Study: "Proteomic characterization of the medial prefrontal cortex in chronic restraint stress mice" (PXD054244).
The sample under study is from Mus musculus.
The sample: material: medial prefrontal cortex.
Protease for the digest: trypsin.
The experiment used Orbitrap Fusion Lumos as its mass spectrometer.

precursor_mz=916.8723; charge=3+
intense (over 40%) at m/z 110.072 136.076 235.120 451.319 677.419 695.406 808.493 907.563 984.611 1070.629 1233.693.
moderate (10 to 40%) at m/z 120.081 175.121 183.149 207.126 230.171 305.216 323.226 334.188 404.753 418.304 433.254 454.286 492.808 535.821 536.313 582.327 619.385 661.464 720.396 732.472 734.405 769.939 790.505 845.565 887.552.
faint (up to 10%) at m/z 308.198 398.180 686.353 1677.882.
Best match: [+304.2071]-NYLLVYYPHVVVPPLPEK[+304.2071]
Probability correct: 99%
Could also be: none
Modifications: a TMTpro tag on the N-terminus and a TMTpro tag on K18
Molecular formula: C122[13C]14H208N24[15N]4O31
Calculated mass: 2747.5911 Da
Precursor error: +1.4 ppm
Share of listed intensity explained: 75%
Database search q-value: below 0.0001
Neutral mass: 2747.595 Da
Order not fixed by the main ion series: N1-Y2, P8-H9, P16-E17
Assigned peaks: 677.419: y3, 907.563: b5, 984.611: y6, 136.076: immonium Y, 808.493: b4, 1070.629: b6, 695.406: b3, 235.120: int. PH, 110.072: immonium H, 451.319: y1, 1233.693: b7, 207.126: int. PH-CO, 734.405: b9 2+, 305.216: tag ion, 582.327: b2, 887.552: y5, 334.188: int. PHV, 492.808: y6 2+, 790.505: y4, 308.198: int. PPL